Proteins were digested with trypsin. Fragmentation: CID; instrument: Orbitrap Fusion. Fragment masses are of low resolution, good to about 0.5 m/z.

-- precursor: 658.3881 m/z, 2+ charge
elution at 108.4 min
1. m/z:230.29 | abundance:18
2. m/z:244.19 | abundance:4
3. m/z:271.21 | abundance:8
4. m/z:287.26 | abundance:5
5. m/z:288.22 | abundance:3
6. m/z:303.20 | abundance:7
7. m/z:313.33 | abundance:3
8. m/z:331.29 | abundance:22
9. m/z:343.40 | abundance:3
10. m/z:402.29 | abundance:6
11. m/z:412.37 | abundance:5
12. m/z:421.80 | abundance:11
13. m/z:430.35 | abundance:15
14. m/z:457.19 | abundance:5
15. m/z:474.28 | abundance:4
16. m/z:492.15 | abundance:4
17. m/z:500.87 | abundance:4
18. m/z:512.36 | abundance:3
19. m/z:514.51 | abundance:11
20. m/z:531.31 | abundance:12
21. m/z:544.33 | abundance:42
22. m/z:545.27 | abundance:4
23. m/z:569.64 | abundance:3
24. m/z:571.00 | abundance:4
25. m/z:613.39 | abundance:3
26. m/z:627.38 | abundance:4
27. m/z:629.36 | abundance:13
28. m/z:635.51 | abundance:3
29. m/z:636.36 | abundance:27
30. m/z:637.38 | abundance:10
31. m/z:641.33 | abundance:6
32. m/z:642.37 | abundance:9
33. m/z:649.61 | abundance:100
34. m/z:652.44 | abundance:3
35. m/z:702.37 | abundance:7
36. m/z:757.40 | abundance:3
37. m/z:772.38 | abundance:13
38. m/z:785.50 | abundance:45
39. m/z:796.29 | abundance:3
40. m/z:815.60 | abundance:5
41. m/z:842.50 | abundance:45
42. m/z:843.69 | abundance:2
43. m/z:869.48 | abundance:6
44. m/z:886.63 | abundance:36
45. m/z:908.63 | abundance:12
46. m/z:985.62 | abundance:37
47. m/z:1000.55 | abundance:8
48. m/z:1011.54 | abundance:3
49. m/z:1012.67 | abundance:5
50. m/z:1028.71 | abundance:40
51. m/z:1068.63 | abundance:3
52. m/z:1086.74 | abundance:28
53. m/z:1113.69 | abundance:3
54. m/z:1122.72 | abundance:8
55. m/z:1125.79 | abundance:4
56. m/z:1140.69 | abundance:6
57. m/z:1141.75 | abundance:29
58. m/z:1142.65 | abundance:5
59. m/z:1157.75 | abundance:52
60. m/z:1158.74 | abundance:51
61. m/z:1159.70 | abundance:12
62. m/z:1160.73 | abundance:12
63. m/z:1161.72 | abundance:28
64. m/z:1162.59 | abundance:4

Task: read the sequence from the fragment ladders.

Precursor record: m/z 658.3881 | charge 2+ | neutral mass 1314.762 Da.

Reading from the C-terminal end, the y series starts at water plus a proton (19.018):
y2 288.22: +269.20 = a gap (could be L/I + R, in either order)
y3 474.28: +186.06 = W
y4 531.31: +57.03 = G
y6 772.38: +241.07 = a gap (could be L/I + Q, in either order)
y7 886.63: +114.25 = N
y8 985.62: +98.99 = V
Spacing between the final y ion and MH+: 330.15 = T with the terminal +229.16

b-ion series, N-terminus onward, starting at 1.007 (a proton):
b1 331.29: +330.28 = T with the terminal +229.16
b2 430.35: +99.06 = V
b3 544.33: +113.98 = N
b5 785.50: +241.17 = a gap (could be L/I + Q, in either order)
b6 842.50: +57.00 = G
b7 1028.71: +186.21 = W
b8 1141.75: +113.04 = L/I
The gap from the last b ion to the whole peptide (MH+, less water) is 156.01, which corresponds to R

What the steps support is [+229.1629]-TVN(241.17 Da)GWLR; they leave the rest open. L = Leu or Ile.

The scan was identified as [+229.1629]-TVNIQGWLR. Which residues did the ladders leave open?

IQ accounts for the 241.17 gap (calc. 241.143).
Calculated mass 1314.761 Da; observed 1314.762 Da.

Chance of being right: 0.99
Assignments: y2-NH3 at 271.21; y2 at 288.22; a1 at 303.20; b1 at 331.29; a2 at 402.29; b2-H2O at 412.37; b2 at 430.35; y3 at 474.28; y4 at 531.31; b3 at 544.33; b3 M+1 at 545.27; y5-NH3 at 642.37; prec-H2O++ at 649.61; y6 at 772.38; b5 at 785.50; b6 at 842.50; b6 M+1 at 843.69; y7-NH3 at 869.48; y7 at 886.63; y8 at 985.62; b7-NH3 at 1011.54; b7 at 1028.71; a8 at 1113.69; b8 at 1141.75; b8 M+1 at 1142.65